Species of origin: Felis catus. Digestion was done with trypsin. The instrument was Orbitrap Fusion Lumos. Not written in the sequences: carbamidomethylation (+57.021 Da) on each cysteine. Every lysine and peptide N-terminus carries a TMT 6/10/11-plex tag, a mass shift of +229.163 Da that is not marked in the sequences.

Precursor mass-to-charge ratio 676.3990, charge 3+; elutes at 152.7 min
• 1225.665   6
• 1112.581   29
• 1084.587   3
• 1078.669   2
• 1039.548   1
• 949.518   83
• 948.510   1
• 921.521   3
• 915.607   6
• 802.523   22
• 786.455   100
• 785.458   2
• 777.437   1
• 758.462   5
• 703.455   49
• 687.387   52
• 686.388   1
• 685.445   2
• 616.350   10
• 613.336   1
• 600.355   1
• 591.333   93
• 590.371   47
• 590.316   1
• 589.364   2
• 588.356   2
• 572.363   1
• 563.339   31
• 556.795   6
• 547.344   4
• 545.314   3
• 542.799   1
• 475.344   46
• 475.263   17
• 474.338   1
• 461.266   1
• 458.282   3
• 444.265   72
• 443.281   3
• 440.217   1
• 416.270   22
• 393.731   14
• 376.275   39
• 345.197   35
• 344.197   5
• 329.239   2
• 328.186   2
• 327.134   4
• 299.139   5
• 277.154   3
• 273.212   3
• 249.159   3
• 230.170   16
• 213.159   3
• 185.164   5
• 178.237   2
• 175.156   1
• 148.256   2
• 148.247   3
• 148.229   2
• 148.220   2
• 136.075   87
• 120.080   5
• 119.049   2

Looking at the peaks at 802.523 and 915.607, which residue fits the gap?
Gap of 113.084 observed, consistent with residue mass 113.084 for leucine or isoleucine (L/I).

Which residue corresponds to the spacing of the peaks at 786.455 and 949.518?
gap=163.063; residue=tyrosine (Y); residue mass=163.063

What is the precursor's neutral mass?
Using (m/z − 1.00728) × 3, the mass is 2026.175 Da.

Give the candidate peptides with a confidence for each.
VESAAVYYLVLDVK (confidence 0.99)

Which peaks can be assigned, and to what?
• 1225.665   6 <b9>
• 1112.581   29 <b8>
• 1084.587   3 <a8>
• 1078.669   2 <y7>
• 1039.548   1 <n/a>
• 949.518   83 <b7>
• 948.510   1 <n/a>
• 921.521   3 <a7>
• 915.607   6 <y6>
• 802.523   22 <y5>
• 786.455   100 <b6>
• 785.458   2 <y12 2+>
• 777.437   1 <n/a>
• 758.462   5 <a6>
• 703.455   49 <y4>
• 687.387   52 <b5>
• 686.388   1 <n/a>
• 685.445   2 <y4-H2O>
• 616.350   10 <b4>
• 613.336   1 <n/a>
• 600.355   1 <n/a>
• 591.333   93 <n/a>
• 590.371   47 <y3>
• 590.316   1 <n/a>
• 589.364   2 <n/a>
• 588.356   2 <a4>
• 572.363   1 <y3-H2O>
• 563.339   31 <n/a>
• 556.795   6 <n/a>
• 547.344   4 <n/a>
• 545.314   3 <b3>
• 542.799   1 <n/a>
• 475.344   46 <y2>
• 475.263   17 <n/a>
• 474.338   1 <n/a>
• 461.266   1 <n/a>
• 458.282   3 <b2>
• 444.265   72 <n/a>
• 443.281   3 <n/a>
• 440.217   1 <internal-YYL>
• 416.270   22 <n/a>
• 393.731   14 <n/a>
• 376.275   39 <y1>
• 345.197   35 <n/a>
• 344.197   5 <n/a>
• 329.239   2 <b1>
• 328.186   2 <internal-VLD>
• 327.134   4 <internal-YY>
• 299.139   5 <internal-YY-CO>
• 277.154   3 <internal-YL>
• 273.212   3 <n/a>
• 249.159   3 <internal-YL-CO>
• 230.170   16 <cleaved tag>
• 213.159   3 <internal-LV>
• 185.164   5 <internal-LV-CO>
• 178.237   2 <n/a>
• 175.156   1 <n/a>
• 148.256   2 <n/a>
• 148.247   3 <n/a>
• 148.229   2 <n/a>
• 148.220   2 <n/a>
• 136.075   87 <Y immonium>
• 120.080   5 <n/a>
• 119.049   2 <n/a>

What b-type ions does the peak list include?
b1, b2, b3, b4, b5, b6, b7, b8 and b9.

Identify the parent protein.
Histidine-rich glycoprotein (HRG, A0ABI7ZG80), residues 78 to 91.

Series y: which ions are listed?
y1, y2, y3, y4, y5, y6, y7 and y12.

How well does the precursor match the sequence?
A theoretical m/z of 676.3992 puts the error at -0.2 ppm.